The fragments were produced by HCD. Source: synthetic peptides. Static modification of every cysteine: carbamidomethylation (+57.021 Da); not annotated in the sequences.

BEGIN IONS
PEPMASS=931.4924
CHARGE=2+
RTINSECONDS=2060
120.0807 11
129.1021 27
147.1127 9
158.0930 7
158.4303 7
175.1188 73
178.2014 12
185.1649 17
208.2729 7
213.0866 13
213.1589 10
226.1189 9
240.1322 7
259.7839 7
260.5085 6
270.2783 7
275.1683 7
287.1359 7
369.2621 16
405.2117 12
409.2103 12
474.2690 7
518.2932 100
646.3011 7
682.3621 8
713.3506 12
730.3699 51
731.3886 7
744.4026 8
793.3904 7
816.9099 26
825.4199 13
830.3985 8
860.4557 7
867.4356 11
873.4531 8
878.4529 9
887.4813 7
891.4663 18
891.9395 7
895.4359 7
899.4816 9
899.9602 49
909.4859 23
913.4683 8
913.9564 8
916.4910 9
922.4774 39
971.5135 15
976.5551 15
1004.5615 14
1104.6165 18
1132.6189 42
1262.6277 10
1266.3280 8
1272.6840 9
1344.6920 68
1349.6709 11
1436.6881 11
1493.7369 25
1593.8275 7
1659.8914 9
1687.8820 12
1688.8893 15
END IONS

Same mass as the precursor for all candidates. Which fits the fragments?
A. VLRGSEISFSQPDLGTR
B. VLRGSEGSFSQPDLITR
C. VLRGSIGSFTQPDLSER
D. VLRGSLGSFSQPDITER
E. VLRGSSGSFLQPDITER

E. Tally of matched b and y ions: 9 for A, 8 for B, 8 for C, 14 for D and 18 for E.

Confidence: secure
Labelled peaks: 518.2932 -> y4 | 175.1188 -> y1 | 1344.6920 -> b13 | 730.3699 -> y6 | 1132.6189 -> b11 | 922.4774 -> p-H2O++ | 816.9099 -> y15-NH3++ | 1493.7369 -> y14 | 1104.6165 -> a11 | 891.4663 -> b9 | 185.1649 -> a2 | 369.2621 -> b3 | 971.5135 -> y8 | 976.5551 -> a10 | 1688.8893 -> b16 13C | 1004.5615 -> b10 | 825.4199 -> y15++ | 213.0866 -> internal PD | 1687.8820 -> b16 | 405.2117 -> y3 | 713.3506 -> y6-NH3 | 120.0807 -> Imm-F | 1349.6709 -> y12 | 1436.6881 -> y13 | 1262.6277 -> y11 | 213.1589 -> b2 | 226.1189 -> internal QP | 744.4026 -> b8 | 873.4531 -> b9-H2O | 158.0930 -> y1-NH3 | 287.1359 -> y2-NH3